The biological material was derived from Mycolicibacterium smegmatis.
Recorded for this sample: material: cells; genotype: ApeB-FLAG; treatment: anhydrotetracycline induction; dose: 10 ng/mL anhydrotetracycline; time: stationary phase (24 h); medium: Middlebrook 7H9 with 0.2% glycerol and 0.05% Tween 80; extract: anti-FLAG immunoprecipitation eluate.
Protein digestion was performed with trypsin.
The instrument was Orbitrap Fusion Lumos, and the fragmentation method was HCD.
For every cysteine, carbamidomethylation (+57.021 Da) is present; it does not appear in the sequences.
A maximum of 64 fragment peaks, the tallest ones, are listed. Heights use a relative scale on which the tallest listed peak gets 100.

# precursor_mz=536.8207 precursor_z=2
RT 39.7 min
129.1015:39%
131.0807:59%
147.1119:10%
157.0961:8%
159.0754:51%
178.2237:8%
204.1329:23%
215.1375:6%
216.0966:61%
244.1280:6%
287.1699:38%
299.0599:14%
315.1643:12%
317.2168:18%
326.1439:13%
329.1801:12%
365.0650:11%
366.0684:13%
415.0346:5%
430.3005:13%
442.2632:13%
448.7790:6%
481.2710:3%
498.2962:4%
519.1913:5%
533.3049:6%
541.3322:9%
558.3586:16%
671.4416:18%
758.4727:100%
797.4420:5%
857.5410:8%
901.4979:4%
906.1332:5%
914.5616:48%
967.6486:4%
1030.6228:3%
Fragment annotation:
m/z 147.1119: y1 +K
m/z 204.1329: y2 +G
m/z 317.2168: y3 +L
m/z 430.3005: y4 +L
m/z 558.3586: y5 +Q
m/z 671.4416: y6 +I
m/z 758.4727: y7 +S
m/z 857.5410: y8 +V
m/z 914.5616: y9 +G
m/z 159.0754: b2 +SA
m/z 216.0966: b3 +G
m/z 315.1643: b4 +V
m/z 129.1015: y1-18
m/z 541.3322: y5-17
m/z 448.7790: y9-18(2+)
m/z 131.0807: a2
m/z 287.1699: a4
m/z 157.0961: int GV
m/z 244.1280: int GVS
m/z 329.1801: int SIQ
m/z 442.2632: int SIQL
Peptide: SAGVSIQLLGK (secure, 99%)
Mods: none
Protein's organism: Mycolicibacterium smegmatis
Observed mass: 1071.627 Da